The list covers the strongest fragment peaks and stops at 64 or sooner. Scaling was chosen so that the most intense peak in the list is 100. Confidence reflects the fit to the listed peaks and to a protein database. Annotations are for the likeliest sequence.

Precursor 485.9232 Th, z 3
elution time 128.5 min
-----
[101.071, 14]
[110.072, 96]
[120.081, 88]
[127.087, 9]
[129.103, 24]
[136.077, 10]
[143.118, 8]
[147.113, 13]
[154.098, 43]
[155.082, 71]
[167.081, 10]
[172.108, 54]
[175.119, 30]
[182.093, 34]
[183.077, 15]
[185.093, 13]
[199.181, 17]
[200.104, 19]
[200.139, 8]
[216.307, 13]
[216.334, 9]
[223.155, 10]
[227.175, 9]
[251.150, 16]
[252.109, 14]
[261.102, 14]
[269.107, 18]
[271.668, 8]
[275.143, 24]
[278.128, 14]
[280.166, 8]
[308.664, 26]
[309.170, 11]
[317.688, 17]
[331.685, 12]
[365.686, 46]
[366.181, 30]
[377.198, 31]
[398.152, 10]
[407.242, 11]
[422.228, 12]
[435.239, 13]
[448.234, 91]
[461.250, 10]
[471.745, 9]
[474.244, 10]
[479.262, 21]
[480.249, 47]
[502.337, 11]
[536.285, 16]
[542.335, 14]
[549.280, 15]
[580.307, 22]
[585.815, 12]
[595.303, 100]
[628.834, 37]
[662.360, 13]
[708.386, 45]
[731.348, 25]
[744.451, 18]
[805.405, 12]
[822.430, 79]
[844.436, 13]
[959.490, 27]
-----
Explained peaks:
* 101.07 = a1
* 110.07 = Imm-H
* 120.08 = Imm-F
* 167.08 = internal PS-H2O
* 172.11 = a2
* 175.12 = y1
* 182.09 = b2-H2O
* 183.08 = b2-NH3
* 185.09 = internal PS
* 200.10 = b2
* 223.16 = internal LH-CO
* 251.15 = internal LH
* 252.11 = internal HN
* 261.10 = y2-NH3
* 278.13 = y2
* 308.66 = b6-H2O++
* 365.69 = b7-H2O++
* 366.18 = b4-H2O
* 377.20 = y3
* 422.23 = b8-H2O++
* 435.24 = internal PSLH
* 448.23 = y4
* 479.26 = b5-H2O
* 480.25 = y8++
* 549.28 = internal PSLHN
* 580.31 = y10++
* 595.30 = y5
* 628.83 = y11++
* 662.36 = internal PSLHNL
* 708.39 = y6
* 731.35 = b7-NH3
* 805.41 = y7-NH3
* 822.43 = y7
* 844.44 = b8-NH3
* 959.49 = y8
Candidate: QAPSLHNLFAVCR 0.99
PTMs: none
Chemical formula: C64H102N20O17S
Matched intensity: 72%
Bonds covered: 10 of 12
Protein's organism: Homo sapiens
Observed mass: 1454.748 Da
Residues whose order the peaks leave open: Q1-A2, S4-L5

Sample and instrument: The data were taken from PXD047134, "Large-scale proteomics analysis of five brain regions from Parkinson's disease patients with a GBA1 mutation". Sample organism: Homo sapiens. Sample conditions: material: brain tissue; clinical group: idiopathic Parkinson's disease. Peptides were produced with trypsin as the protease. Instrument = Q Exactive HF; fragmentation = HCD.